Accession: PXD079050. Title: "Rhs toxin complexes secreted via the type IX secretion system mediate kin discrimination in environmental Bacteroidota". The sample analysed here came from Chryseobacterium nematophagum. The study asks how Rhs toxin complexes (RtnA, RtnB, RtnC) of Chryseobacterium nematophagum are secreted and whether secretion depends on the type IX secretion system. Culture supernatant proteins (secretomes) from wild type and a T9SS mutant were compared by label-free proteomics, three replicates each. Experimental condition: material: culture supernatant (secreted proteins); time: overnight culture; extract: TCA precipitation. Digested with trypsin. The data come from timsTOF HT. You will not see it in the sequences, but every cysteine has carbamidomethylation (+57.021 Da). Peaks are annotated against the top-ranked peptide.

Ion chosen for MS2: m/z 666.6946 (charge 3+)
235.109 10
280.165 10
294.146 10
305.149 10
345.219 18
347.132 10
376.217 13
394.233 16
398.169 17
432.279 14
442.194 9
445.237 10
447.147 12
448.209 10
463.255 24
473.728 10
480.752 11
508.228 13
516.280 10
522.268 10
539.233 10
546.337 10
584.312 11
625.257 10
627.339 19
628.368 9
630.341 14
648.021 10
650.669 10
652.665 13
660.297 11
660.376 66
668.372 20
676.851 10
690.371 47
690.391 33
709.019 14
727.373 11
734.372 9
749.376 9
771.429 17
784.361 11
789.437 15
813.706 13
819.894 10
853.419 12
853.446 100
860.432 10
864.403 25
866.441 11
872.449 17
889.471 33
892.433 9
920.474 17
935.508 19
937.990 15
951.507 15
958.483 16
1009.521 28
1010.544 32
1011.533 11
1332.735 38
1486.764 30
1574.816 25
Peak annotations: {"853.446": "y8", "690.371": "y7", "1009.521": "y10", "463.255": "y5", "872.449": "b9-H2O", "376.217": "y4", "445.237": "y5-H2O"}
ID: LLVSEGYAGVGVYNLSTGAK
Assignment confidence: highly likely, 90%
Modifications: none
Calculated mass: 1997.0470 Da
Precursor error: +7.5 ppm
Neutral mass: 1997.062 Da
Residues whose order the peaks leave open: L1-V10, G11-V12, N14-L15, T17-K20